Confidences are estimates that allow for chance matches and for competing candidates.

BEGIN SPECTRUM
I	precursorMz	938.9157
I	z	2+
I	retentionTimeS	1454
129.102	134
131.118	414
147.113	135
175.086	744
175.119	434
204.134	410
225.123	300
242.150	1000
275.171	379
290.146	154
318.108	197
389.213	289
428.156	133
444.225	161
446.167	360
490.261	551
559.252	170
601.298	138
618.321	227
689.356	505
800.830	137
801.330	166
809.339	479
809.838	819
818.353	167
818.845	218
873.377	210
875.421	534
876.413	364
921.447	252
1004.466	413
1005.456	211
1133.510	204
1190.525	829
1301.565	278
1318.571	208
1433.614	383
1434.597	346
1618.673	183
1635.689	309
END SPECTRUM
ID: LQW(ox)DQGEEGEAQTNAGK
Estimated confidence: highly likely
Formula: C77H117N23O32
Error: -3.5 ppm
Explained intensity: 74%
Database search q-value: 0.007
Precursor neutral mass: 1875.817 Da
Stretches of unproven order: L1-Q2, G9-E10
Ion assignments:
* 147.113 = y1
* 204.134 = y2
* 275.171 = y3
* 389.213 = y4
* 490.261 = y5
* 618.321 = y6
* 689.356 = y7
* 875.421 = y9
* 1004.466 = y10
* 1133.510 = y11
* 1190.525 = y12
* 1318.571 = y13
* 1433.614 = y14
* 1635.689 = y15
* 818.353 = y15++
* 242.150 = b2
* 444.225 = b3
* 559.252 = b4
* 873.377 = b7
* 129.102 = y1-H2O
* 601.298 = y6-NH3
* 1301.565 = y13-NH3
* 1618.673 = y15-NH3
* 809.339 = y15-H2O++
* 809.838 = y15-NH3++
* 225.123 = b2-NH3
* 318.108 = internal W(ox)D
* 446.167 = internal QW(ox)D

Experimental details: The sample was sourced from Paracoccus denitrificans SD1. Sample details: material: cells. Protein digestion was performed with trypsin. The fragmentation method was HCD, and the measurements were made on Orbitrap Exploris 480.